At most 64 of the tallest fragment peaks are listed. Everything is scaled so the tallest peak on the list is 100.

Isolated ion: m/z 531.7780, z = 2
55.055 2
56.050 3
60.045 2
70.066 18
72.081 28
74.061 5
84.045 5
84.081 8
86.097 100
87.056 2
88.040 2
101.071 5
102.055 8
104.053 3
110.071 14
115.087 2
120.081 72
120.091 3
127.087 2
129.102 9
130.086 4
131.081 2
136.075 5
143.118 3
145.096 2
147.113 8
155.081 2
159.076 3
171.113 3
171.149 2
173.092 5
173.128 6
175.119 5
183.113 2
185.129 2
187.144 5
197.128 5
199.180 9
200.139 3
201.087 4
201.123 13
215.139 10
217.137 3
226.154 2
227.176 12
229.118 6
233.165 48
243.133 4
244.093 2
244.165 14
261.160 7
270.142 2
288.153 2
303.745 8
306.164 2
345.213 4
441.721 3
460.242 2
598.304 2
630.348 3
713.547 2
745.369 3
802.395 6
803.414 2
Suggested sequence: FLGDAVDTPK
ID confidence: 0.99
Mods: none; Molecular formula: C48H75N11O16; Calculated monoisotopic mass: 1061.5393 Da; Error: +2.0 ppm; Cleavages seen: 7 of 9; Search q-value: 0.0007; Observed mass: 1061.541 Da; Order taken from the database: F1-L2, A5-V6
Explained peaks:
imm(P) 70.066
imm(V) 72.081
imm(T) 74.061
imm(K-17) 84.081
imm(L/I) 86.097
imm(D) 88.040
imm(F) 120.081
y1-18 129.102
y1-17 130.086
int. LG-28 143.118
y1 147.113
int. LG 171.113
y2-18 226.154
a2 233.165
int. GDA 244.093
y2 244.165
b2 261.160
y3 345.213
y4 460.242
y6 630.348
y7 745.369
y8 802.395

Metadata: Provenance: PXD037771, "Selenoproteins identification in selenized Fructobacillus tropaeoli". Origin (species): Fructobacillus tropaeoli. Experimental condition: strain: CRL 2034; material: cell-free extract; medium: MRSf; time: 24 h growth; extract: size-exclusion chromatography selenium peak fraction, trypsin digest. Digestion: trypsin. MS instrument: Q Exactive HF | fragmentation: HCD.